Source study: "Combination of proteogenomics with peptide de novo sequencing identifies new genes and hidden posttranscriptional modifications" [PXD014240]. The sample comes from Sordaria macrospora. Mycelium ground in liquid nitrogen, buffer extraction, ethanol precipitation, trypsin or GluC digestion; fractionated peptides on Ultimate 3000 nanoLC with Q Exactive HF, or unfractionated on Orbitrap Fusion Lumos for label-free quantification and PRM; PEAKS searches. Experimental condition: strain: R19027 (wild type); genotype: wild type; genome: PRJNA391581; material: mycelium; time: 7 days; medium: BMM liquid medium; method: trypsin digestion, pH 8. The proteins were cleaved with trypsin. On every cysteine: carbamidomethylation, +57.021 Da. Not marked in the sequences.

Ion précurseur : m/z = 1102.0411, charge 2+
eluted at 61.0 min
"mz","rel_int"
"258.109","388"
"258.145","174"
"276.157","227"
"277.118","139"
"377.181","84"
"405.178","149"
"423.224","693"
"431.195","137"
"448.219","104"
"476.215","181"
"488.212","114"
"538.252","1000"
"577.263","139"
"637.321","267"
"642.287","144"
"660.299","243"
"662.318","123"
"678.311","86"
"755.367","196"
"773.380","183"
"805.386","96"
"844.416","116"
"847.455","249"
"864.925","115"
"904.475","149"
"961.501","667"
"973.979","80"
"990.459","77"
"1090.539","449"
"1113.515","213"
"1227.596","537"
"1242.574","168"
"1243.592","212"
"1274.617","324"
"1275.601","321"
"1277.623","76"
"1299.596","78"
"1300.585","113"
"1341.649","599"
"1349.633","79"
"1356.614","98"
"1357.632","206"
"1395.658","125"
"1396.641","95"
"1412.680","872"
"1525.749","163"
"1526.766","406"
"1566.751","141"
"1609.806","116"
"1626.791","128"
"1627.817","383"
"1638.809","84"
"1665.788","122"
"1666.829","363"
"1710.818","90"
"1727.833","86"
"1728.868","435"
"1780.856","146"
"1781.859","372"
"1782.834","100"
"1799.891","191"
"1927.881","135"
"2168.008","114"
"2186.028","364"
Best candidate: GAEFATTLANHEGGPLVDFEK [99%]
Chemical formula: C98H147N25O33; Calculated mass: 2202.0593 Da; Matched intensity: 66%; Bonds covered: 16 of 20; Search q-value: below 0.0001; Protein: Clathrin heavy chain (SMACR_05963, A0A8S8ZQY1); Location: 532-552
Peak identities: [(276.157, "y(2)"), (423.224, "y(3)"), (538.252, "y(4)"), (637.321, "y(5)"), (847.455, "y(7)"), (904.475, "y(8)"), (961.501, "y(9)"), (1090.539, "y(10)"), (1227.596, "y(11)"), (1341.649, "y(12)"), (1412.680, "y(13)"), (1525.749, "y(14)"), (1626.791, "y(15)"), (1727.833, "y(16)"), (258.109, "b(3)"), (405.178, "b(4)"), (476.215, "b(5)"), (577.263, "b(6)"), (678.311, "b(7)"), (1113.515, "b(11)"), (1242.574, "b(12)"), (1299.596, "b(13)"), (1356.614, "b(14)"), (1566.751, "b(16)"), (1780.856, "b(18)"), (258.145, "y(2)-H2O"), (662.318, "y(12)-H2O 2+"), (1395.658, "y(13)-NH3"), (1609.806, "y(15)-NH3"), (805.386, "y(15)-NH3 2+"), (1710.818, "y(16)-NH3"), (1781.859, "y(17)-NH3"), (660.299, "b(7)-H2O"), (773.380, "b(8)-H2O"), (844.416, "b(9)-H2O"), (377.181, "a(4)"), (448.219, "a(5)"), (277.118, "internal EF")]